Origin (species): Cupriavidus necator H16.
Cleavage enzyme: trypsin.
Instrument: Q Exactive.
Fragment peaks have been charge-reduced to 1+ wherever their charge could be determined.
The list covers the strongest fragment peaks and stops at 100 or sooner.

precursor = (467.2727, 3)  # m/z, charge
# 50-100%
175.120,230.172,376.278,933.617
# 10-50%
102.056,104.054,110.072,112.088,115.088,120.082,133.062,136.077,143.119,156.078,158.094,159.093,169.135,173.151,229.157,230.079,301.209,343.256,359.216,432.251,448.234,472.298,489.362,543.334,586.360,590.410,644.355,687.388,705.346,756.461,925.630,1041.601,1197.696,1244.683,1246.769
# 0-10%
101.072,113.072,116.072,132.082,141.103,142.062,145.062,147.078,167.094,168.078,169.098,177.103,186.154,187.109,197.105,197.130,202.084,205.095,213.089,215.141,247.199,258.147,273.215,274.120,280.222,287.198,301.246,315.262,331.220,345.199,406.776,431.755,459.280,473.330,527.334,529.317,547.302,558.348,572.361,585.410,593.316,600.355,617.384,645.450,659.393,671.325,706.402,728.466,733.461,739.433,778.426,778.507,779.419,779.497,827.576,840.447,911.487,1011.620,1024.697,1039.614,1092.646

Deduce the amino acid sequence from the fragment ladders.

The neutral mass is 1398.796 Da for the 3+ precursor at m/z 467.2727.

From a start of water plus a proton (19.018), the y ions read from the C-terminal end:
y1 175.120: +156.102 = R
y3 448.234: +273.114 = a gap (could be C(+57.02) + L/I, or S + W, in either order)
y4 547.302: +99.068 = V
y5 644.355: +97.053 = P
y 1041.601: +397.246 = a gap of unknown composition
End of the y ladder to MH+: 358.20 = E with the terminal +229.16

b series (read from the N-terminus; start 1.007, a proton):
b1 359.216: +358.209 = E with the terminal +229.16
b2 472.298: +113.082 = L/I
b3 543.334: +71.036 = A
b4 600.355: +57.021 = G
b5 756.461: +156.106 = R
b 1039.614: +283.153 = a gap of unknown composition
Going from the last b ion to the whole peptide (MH+ minus water): 342.18 = a gap (could be R + W, in either order)

From b 1039.614, y 448.234 and the neutral mass: 87.04 = S
From b 1039.614, y 175.120 and the neutral mass: 186.08 = W

[+229.1629]-EIAGRPVSWR, calculated mass 1398.793 Da, is the peptide that was matched. The steps do not tell L from I, so the letters chosen there are not shown by the ladders.

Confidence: confident, 99%
Annotation: 175.120 -> y1 +R, 448.234 -> y3 +SW, 547.302 -> y4 +V, 644.355 -> y5 +P, 1041.601 -> y9, 359.216 -> b1 +[+229.1629]-E, 472.298 -> b2 +I, 543.334 -> b3 +A, 600.355 -> b4 +G, 756.461 -> b5 +R, 1039.614 -> b8 +PVS, 158.094 -> y1-NH3, 840.447 -> y7-NH3, 911.487 -> y8-NH3, 739.433 -> b5-NH3, 331.220 -> a1, 572.361 -> a4, 728.466 -> a5, 1011.620 -> a8, 102.056 -> imm(E), 112.088 -> imm(R-NH3), 159.093 -> imm(W), 230.172 -> whole tag